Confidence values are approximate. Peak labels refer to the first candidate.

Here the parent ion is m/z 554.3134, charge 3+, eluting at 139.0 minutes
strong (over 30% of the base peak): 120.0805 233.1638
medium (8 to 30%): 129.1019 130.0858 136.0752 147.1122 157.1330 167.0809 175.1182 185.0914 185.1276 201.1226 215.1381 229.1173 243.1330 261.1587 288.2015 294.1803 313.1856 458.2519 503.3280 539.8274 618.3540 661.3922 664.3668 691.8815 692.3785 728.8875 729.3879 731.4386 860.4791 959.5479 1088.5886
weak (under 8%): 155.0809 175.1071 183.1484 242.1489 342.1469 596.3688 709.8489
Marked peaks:
F immonium 120.08
y1-H2O 129.10
y1-NH3 130.09
y1 147.11
internal AL-CO 157.13
internal AL 185.13
internal SL 201.12
internal LE-CO 215.14
internal EV 229.12
a2 233.16
internal LQ 242.15
internal LE 243.13
b2 261.16
internal LQA 313.19
y4 503.33
y5 618.35
y12-H2O^2 691.88
y12-NH3^2 692.38
y6 731.44
y7 860.48
y8 959.55
y9 1088.59
Proposed sequence: FLQALEVELDSLRK [99%]
Modifications: none
Elemental formula: C75H125N19O23
Precursor mass error: -0.7 ppm
Backbone bonds with an ion: 8 of 13
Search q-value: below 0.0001
From protein: Keratin, type 1, gene c5 (krt1-c5, A0A671YCE0)
Order not fixed by the main ion series: F1-L2, Q3-L5, S11-R13

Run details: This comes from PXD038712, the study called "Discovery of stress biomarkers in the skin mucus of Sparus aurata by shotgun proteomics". Sampled organism(s): Sparus aurata. Conditions of this sample: material: skin mucus; treatment: hypoxia. The proteins underwent trypsin digestion. Spectra from Q Exactive.